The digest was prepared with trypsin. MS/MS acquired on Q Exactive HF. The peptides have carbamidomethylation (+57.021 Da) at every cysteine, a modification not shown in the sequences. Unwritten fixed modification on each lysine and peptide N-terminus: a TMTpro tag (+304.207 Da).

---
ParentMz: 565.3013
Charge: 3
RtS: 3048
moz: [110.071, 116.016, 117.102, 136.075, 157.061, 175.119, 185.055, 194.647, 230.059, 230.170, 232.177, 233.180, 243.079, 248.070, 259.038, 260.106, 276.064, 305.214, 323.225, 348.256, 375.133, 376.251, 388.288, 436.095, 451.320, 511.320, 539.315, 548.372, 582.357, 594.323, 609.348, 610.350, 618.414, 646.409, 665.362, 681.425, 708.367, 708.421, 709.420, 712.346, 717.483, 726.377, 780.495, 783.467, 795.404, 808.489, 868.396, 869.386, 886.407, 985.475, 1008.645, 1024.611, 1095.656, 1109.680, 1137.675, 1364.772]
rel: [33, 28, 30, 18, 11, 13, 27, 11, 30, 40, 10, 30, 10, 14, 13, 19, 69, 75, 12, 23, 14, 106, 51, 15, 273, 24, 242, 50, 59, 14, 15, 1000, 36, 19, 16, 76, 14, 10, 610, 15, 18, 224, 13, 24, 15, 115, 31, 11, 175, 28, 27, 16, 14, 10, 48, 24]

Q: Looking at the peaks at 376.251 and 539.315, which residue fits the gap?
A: It works out to 163.064, which fits tyrosine (Y) (residue mass 163.063).

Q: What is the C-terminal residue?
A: K = lysine.

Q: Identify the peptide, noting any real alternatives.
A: AYAVVCDCK, almost certain, 99%

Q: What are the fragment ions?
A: 136.075 imm(Y), 248.070 int. CD-CO, 260.106 int. VC, 276.064 int. CD, 305.214 intact tag, 348.256 a1+, 375.133 int. VCD, 376.251 b1+, 436.095 int. CDC, 451.320 y1+, 511.320 a2+, 539.315 b2+, 582.357 a3+, 594.323 y2-NH3+, 610.350 b3+, 681.425 a4+, 708.367 y3-H2O+, 709.420 b4+, 726.377 y3+, 780.495 a5+, 808.489 b5+, 868.396 y4-H2O+, 869.386 y4-NH3+, 886.407 y4+, 985.475 y5+